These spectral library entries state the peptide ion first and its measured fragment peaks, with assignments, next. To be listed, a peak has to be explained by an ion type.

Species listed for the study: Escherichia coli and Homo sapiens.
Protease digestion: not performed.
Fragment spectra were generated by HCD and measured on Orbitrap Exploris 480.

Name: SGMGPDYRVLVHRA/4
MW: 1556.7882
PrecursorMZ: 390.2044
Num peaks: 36
110.071 54 H immonium
117.066 213 a2
127.086 139 int(GP-28)
136.076 44 Y immonium
145.061 189 b2
155.081 53 int(GP)
161.074 192 int(GM-28)
189.069 112 int(GM)
192.111 38 y3(2+)
213.088 43 int(PD)
241.646 22 y4(2+)
246.091 11 int(GMG)
246.156 35 y2
258.092 29 b3-18
270.109 72 int(GPD)
320.170 23 int(YR)
338.538 163 y8(3+)
383.215 228 y3
401.152 12 int(MGPD)
409.232 321 y10(3+)
419.240 42 int(YRV)
425.773 30 y7(2+)
428.240 77 y11(3+)
428.573 90 y11(3+) iso1
482.281 192 y4
498.793 33 y8-17(2+)
507.304 625 y8(2+)
532.327 55 int(YRVL)
556.305 49 y9-17(2+)
564.817 554 y9(2+)
595.369 60 y5
613.344 224 y10(2+)
632.850 17 y11-18(2+)
633.345 76 y11-17(2+)
641.854 999 y11(2+)
694.442 40 y6
Posterior probability: 99%

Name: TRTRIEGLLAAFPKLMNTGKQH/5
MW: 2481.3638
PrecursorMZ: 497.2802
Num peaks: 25
110.071 179 H immonium
120.081 999 F immonium
156.077 179 y1
216.097 42 int(NT)
226.155 104 int(PK)
385.208 98 y10(3+)
464.274 162 b8(2+)
469.249 92 y4
493.877 68 precursor-17(5+)
494.079 64 precursor-17(5+) iso1
520.816 181 b9(2+)
528.786 70 y9(2+)
556.333 375 b10(2+)
568.301 49 y10-18(2+)
568.802 63 y10-17(2+)
570.301 54 y5
577.312 286 y10(2+)
591.853 634 b11(2+)
638.361 38 b17(3+)
650.848 41 y11(2+)
665.387 213 b12(2+)
684.342 52 y6
686.364 43 y12(2+)
815.379 45 y7
928.466 78 y8
Posterior probability: 99%

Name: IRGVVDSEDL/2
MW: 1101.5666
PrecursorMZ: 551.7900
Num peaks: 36
132.102 485 y1
175.072 29 int(DS-28)
185.056 23 int(DS-18)
187.108 82 int(VD-28)
189.087 41 int(SE-28)
199.071 76 int(SE-18)
203.066 72 int(DS)
215.103 31 int(VD)
217.082 131 int(SE)
227.066 78 int(ED-18)
229.119 115 y2-18
245.077 73 int(ED)
247.129 546 y2
253.166 71 b2-17
270.192 56 b2
314.098 100 int(DSE-18)
320.693 23 b6(2+)
332.109 128 int(DSE)
355.204 35 b7-18(2+)
364.210 32 b7(2+)
398.289 83 a4
409.258 32 b4-17
419.723 42 b8-18(2+)
426.283 169 b4
447.136 47 int(DSED)
497.356 113 a5
525.352 346 b5
640.378 795 b6
709.399 245 b7-18
727.410 384 b7
828.457 445 a8
838.441 62 b8-18
856.452 775 b8
953.469 67 b9-18
971.479 999 b9
989.496 27 y9
Posterior probability: 90%
Next best: IRGVVDSEDI (5%)